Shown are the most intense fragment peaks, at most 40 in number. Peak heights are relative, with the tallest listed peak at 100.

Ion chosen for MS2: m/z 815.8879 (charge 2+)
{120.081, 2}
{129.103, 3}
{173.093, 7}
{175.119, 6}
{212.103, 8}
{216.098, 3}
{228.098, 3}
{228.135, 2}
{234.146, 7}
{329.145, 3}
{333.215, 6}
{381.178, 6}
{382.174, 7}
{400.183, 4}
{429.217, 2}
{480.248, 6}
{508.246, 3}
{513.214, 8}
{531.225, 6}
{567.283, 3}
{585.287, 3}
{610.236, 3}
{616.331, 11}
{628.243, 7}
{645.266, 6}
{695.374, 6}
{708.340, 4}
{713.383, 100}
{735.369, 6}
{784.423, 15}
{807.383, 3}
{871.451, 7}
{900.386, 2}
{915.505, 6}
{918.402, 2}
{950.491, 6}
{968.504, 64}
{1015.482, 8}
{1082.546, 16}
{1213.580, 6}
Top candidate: ATGSTMNPSAPPGEVSK
How sure: almost certain
Mods: none
Precursor error: -3.4 ppm
Explained intensity: 79%
Cleavages seen: 10 of 16
Protein match: Peptidase M10 metallopeptidase domain-containing protein (MXAN_2677, Q1D8X9)
Residues: 209-225
Neutral mass: 1629.761 Da
Identified fragments: 234.15 y2+ | 333.22 y3+ | 616.33 y6+ | 713.38 y7+ | 784.42 y8+ | 871.45 y9+ | 968.50 y10+ | 1082.55 y11+ | 1213.58 y12+ | 173.09 b2+ | 918.40 b10+ | 129.10 y1-H2O+ | 695.37 y7-H2O+ | 950.49 y10-H2O+ | 212.10 b3-H2O+ | 400.18 b5-H2O+ | 531.23 b6-H2O+ | 645.27 b7-H2O+ | 900.39 b10-H2O+ | 807.38 p-NH3++ | 381.18 int. PPGE | 480.25 int. PPGEV

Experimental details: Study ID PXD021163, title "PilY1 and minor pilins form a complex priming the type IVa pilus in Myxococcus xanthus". Species of origin: Myxococcus xanthus DK 1622. The peptides come from proteins digested with trypsin. Measurements were performed with Q Exactive as the instrument.